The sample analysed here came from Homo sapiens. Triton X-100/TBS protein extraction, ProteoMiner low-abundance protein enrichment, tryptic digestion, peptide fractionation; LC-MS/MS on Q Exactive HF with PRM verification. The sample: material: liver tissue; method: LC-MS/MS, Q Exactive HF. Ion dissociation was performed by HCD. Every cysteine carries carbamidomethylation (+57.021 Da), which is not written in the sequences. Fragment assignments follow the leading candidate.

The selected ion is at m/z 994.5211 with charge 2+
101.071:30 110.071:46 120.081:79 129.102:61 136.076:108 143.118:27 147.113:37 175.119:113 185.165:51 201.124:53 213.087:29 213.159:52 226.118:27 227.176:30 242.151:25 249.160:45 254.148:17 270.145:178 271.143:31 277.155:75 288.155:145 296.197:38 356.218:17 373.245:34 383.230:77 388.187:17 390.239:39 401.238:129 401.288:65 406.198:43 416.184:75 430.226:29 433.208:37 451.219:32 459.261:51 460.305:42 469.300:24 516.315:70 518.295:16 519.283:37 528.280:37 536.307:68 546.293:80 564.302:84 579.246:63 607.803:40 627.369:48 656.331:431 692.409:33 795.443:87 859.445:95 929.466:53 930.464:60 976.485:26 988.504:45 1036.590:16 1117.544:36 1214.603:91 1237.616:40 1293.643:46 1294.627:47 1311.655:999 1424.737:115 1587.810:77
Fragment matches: y1 +R 175.119, y3 +LL 401.288, y4 +D 516.315, y8 988.504, y9 +E 1117.544, y10 +P 1214.603, y10++ 607.803, y11 +P 1311.655, y11++ 656.331, y12 +L 1424.737, y13 +Y 1587.810, b3 +SSL 288.155, b4 +L 401.238, b5 +Y 564.302, y11-H2O 1293.643, y11-NH3 1294.627, b3-H2O 270.145, b4-H2O 383.230, b5-H2O 546.293, a4 373.245, a5 536.307, internal SL 201.124, internal LL 227.176, internal LY-CO 249.160, internal LY 277.155, internal LLY 390.239, imm(Q) 101.071, imm(Y) 136.076
Interpretation: SSLLYLPPEQQTDDLLR
ID confidence: 99%
Chemical formula: C88H142N22O30 | Backbone bonds with an ion: 10 of 16 | Protein match: 26S proteasome non-ATPase regulatory subunit 5 (PSMD5, Q16401) | Protein positions: 366-382 | Protein's organism: Homo sapiens